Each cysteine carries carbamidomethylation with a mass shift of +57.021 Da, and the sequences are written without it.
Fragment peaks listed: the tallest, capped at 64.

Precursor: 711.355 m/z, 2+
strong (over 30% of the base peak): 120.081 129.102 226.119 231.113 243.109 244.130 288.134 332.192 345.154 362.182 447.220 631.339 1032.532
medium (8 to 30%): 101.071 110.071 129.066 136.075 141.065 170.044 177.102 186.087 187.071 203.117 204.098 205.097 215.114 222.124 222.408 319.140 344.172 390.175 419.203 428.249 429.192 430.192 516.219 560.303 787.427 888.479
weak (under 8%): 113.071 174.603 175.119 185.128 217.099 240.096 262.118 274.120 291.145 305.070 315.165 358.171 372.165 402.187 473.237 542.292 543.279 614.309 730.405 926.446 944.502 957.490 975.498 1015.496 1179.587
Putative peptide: GAGGFGSTGVALDKNA
ID confidence: 99%
Close rivals: -
Mods: none; Elemental formula: C60H96N18O22; Theoretical neutral mass: 1420.6947 Da; Backbone bonds with an ion: 12 of 15; Source protein: Deoxyuridine 5'-triphosphate nucleotidohydrolase (BJF96_g2207, A0A2J8F3H2); Position in protein: 178-193; Species: Verticillium dahliae; Measured neutral mass: 1420.695 Da; Stretches of unproven order: G1-A2, G6-S7, N15-A16
What each peak is: 120.081 Imm-F | 362.182 a5 | 1032.532 y11 | 447.220 y4 | 244.130 DK internal | 243.109 b4 | 332.192 y3 | 631.339 y6 | 186.087 b3 | 129.066 b2 | 560.303 y5 | 101.071 a2 | 187.071 y2-17 | 204.098 y2 | 177.102 GF-28 internal | 215.114 a4 | 787.427 y8 | 205.097 GF internal | 390.175 b5 | 516.219 b7-18 | 319.140 GGFG internal | 430.192 y4-17 | 888.479 y9 | 429.192 b6-18 | 428.249 ALDK internal | 975.498 b12 | 358.171 DKN internal | 542.292 y5-18 | 1015.496 y11-17 | 262.118 GGF internal | 185.128 AL internal | 957.490 b12-18 | 1179.587 y12 | 730.405 y7 | 315.165 y3-17 | 372.165 b5-18 | 614.309 y6-17 | 543.279 y5-17

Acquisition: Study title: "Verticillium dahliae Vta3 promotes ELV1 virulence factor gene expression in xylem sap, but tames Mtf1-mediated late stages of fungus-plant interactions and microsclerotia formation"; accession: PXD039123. In terms of species, the sample is from Verticillium dahliae JR2. Sample details: strain: JR2; material: mycelium; medium: potato dextrose medium; time: 5 days growth; extract: GFP-Trap pull-down eluate. Enzyme used for proteolysis: trypsin. Spectra from Q Exactive HF. The software merged each recognised isotope cluster into one peak at charge 1.